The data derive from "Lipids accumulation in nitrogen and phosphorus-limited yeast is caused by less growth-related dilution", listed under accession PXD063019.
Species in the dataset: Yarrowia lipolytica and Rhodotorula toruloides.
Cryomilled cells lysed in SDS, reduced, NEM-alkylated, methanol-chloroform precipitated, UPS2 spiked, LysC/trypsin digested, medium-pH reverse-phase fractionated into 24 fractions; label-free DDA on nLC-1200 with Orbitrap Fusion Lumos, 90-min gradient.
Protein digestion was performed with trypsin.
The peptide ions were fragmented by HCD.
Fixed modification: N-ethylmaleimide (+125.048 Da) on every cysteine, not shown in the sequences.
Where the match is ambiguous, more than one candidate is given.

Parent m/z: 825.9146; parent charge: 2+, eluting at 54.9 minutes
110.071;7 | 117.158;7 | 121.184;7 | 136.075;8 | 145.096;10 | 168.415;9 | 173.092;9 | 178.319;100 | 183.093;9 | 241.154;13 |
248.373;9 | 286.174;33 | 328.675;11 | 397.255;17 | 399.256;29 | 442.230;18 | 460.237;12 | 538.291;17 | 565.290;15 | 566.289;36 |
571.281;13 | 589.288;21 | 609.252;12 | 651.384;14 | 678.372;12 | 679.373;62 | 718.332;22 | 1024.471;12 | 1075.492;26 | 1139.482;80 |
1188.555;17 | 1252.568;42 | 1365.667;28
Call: TAILIDDM[Oxidation]ADTGGTIK (90%)
Chemical formula: C69H119N17O27S
Precursor error: -2.2 ppm
Share of listed intensity explained: 37%
Backbone bonds with an ion: 6 of 15
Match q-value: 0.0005
Precursor neutral mass: 1649.815 Da
Fragment ions: 145.10 = a2; 173.09 = b2; 286.17 = b3; 399.26 = b4; 1024.47 = y10; 1075.49 = b10; 1139.48 = y11; 1252.57 = y12; 1365.67 = y13